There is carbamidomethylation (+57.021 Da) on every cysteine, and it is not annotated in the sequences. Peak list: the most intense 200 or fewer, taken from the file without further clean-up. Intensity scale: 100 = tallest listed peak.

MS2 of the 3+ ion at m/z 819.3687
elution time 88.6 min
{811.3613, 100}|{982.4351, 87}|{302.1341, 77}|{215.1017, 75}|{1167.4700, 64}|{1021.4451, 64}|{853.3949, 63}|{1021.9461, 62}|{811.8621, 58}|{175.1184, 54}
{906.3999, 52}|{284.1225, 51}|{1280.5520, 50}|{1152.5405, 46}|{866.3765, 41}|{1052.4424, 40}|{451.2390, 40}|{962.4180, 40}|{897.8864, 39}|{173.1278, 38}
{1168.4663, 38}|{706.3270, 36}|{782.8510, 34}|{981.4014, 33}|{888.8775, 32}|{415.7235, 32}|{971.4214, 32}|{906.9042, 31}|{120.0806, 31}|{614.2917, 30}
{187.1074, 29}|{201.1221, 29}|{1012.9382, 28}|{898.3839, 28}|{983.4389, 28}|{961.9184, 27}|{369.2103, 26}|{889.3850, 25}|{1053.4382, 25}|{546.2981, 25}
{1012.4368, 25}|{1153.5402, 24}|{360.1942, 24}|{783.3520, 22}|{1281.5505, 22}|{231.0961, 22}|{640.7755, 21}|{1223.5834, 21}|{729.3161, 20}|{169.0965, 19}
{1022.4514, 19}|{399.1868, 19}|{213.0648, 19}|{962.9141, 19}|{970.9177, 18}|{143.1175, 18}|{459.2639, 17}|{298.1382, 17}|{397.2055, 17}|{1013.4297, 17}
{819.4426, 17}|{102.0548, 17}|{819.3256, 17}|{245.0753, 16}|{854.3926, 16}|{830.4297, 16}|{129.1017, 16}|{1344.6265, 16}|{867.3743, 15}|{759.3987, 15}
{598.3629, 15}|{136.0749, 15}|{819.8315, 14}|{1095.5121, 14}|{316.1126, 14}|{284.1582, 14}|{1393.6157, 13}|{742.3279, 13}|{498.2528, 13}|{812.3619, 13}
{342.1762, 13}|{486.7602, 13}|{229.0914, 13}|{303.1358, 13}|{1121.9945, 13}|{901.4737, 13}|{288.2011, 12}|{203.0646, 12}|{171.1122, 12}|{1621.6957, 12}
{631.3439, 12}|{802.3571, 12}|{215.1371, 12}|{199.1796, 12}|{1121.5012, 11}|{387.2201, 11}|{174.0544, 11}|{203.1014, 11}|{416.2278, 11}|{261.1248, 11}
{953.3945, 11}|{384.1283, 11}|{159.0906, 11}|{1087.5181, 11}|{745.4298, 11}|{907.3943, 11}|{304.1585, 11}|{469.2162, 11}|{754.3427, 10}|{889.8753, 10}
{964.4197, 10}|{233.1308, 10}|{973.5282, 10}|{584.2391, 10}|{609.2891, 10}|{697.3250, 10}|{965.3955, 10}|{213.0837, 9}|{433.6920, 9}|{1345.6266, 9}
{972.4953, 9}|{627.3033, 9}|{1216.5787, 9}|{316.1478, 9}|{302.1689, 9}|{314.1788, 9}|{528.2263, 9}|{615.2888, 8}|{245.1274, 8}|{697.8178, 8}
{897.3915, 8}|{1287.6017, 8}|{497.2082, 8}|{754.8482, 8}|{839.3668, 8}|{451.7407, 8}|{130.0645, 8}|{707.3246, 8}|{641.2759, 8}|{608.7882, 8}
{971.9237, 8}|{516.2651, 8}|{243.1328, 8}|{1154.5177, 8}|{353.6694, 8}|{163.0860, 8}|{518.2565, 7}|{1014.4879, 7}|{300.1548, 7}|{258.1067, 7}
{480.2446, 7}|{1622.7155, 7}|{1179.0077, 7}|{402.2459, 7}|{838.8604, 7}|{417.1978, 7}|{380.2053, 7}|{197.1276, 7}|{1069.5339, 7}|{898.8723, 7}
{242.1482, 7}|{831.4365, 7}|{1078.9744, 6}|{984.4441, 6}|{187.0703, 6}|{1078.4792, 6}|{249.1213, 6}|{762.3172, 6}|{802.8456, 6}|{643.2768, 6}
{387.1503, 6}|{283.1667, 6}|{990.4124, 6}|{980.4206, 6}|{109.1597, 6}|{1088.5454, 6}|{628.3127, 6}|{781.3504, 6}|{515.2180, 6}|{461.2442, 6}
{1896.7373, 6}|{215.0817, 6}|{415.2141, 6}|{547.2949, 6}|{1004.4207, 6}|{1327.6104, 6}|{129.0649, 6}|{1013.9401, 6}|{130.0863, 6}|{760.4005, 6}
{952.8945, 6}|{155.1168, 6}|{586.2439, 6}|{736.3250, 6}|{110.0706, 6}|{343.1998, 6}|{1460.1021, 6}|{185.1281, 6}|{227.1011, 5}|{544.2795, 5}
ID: VDSLTEW[Trp->Kynurenin]GGNLLDADHDYFER (90%)
Elemental formula: C107H154N28O39; Monoisotopic mass: 2455.0928 Da; Error: -3.5 ppm; Explained intensity: 56%; Bonds covered: 19 of 20; Protein match: PLAT domain-containing protein (AXG93_163s1410, A0A176VC70); Position in protein: 60-80; Stretches of unproven order: Y18-F19
Assigned peaks: immonium E at 102.0548 | immonium H at 110.0706 | immonium F at 120.0806 | immonium Y at 136.0749 | immonium W at 159.0906 | SL-CO internal at 173.1278 | y1 at 175.1184 | DA internal at 187.0703 | a2 at 187.1074 | LT-H2O internal at 197.1276 | SL internal at 201.1221 | DS internal at 203.0646 | TE-CO internal at 203.1014 | b2 at 215.1017 | LT internal at 215.1371 | GGN internal at 229.0914 | TE internal at 231.0961 | b3-H2O at 284.1225 | SLT-H2O internal at 284.1582 | DSL-H2O internal at 298.1382 | LDA internal at 300.1548 | b3 at 302.1341 | SLT internal at 302.1689 | b3 isotope at 303.1358 | y2 at 304.1585 | DSL internal at 316.1478 | GGNL internal at 342.1762 | a4 at 387.2201 | b4-H2O at 397.2055 | b4 at 415.2141 | DSLT internal at 417.1978 | y6++ at 433.6920 | b5-H2O at 498.2528 | b5 at 516.2651 | y9++ at 584.2391 | y4 at 614.2917 | b6-H2O at 627.3033 | b6-H2O isotope at 628.3127 | y10++ at 640.7755 | y10++ isotope at 641.2759 | y11++ at 697.3250 | y5 at 729.3161 | y12++ at 754.3427 | y12++ isotope at 754.8482 | y13++ at 782.8510 | y13++ isotope at 783.3520 | y14-H2O++ at 802.3571 | y14-NH3++ at 802.8456 | y14++ at 811.3613 | y14++ isotope at 811.8621 | y14++ 2nd isotope at 812.3619 | y6 at 866.3765 | y6 isotope at 867.3743 | y15-H2O++ at 897.3915 | y15-NH3++ at 897.8864 | y15-NH3++ isotope at 898.3839 | y15++ at 906.3999 | y15++ isotope at 906.9042 | y16-H2O++ at 961.9184 | y16-NH3++ at 962.4180 | y16-NH3++ isotope at 962.9141 | y16++ at 970.9177 | y16++ isotope at 971.4214 | y16++ 2nd isotope at 971.9237 | y7 at 981.4014 | y17-H2O++ at 1012.4368 | y17-H2O++ isotope at 1012.9382 | y17++ at 1021.4451 | y17++ isotope at 1021.9461 | y17++ 2nd isotope at 1022.4514 | y8 at 1052.4424 | y8 isotope at 1053.4382 | y19++ at 1121.5012 | y19++ isotope at 1121.9945 | y9 at 1167.4700 | y9 isotope at 1168.4663 | y20++ at 1179.0077 | y10 at 1280.5520 | y10 isotope at 1281.5505

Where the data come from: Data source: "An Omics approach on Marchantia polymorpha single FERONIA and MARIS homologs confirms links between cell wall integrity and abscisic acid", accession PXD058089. The analysed material came from Marchantia polymorpha. Sample details: run type: fraction series; material: thallus with rhizoids; pooled conditions: Tak-1, Tak-2, Mpfer-1, Mpmri-1; extract: strong cation exchange fractionation; fraction: SCX fraction 8. For digestion, trypsin was used. Spectra were acquired by HCD fragmentation; the instrument was Q Exactive Plus.